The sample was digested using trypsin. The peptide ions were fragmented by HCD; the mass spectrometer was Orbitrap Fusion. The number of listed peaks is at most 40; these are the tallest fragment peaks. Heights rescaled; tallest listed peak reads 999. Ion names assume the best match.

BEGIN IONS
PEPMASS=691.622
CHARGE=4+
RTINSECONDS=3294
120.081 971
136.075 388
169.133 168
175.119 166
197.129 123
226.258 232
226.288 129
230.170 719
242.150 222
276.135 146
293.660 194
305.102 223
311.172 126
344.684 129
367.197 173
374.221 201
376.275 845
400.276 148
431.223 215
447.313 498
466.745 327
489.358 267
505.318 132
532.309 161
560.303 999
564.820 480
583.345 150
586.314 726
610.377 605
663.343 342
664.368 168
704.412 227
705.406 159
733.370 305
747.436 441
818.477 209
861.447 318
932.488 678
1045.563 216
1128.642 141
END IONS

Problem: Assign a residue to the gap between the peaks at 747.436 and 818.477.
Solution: Difference 71.041, in line with alanine (A) (residue mass 71.037).

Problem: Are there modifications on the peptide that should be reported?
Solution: Yes (a TMT 6/10/11-plex tag on the N-terminus and a TMT 6/10/11-plex tag on K20).

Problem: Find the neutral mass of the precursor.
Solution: That works out to 2762.459 Da: (m/z − 1.00728) × 4.

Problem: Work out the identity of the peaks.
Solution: 120.081 Imm-F, 376.275 y1, 586.314 b3, 230.170 cleaved tag, 932.488 b6, 610.377 y3, 447.313 y2, 564.820 y8²⁺, 747.436 y4, 136.075 Imm-Y, 861.447 b5, 733.370 b4, 242.150 int. LQ, 1045.563 b7, 818.477 y5, 374.221 y4²⁺, 169.133 int. PV-CO, 276.135 int. QF, 1128.642 y8, 311.172 int. PVN, 197.129 int. PV

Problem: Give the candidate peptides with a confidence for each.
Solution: [TMT6plex]-NNQFQALLQYADPVNAHYAK[TMT6plex] (prob. 0.99)

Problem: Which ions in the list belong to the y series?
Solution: y1, y2, y3, y4, y5 and y8.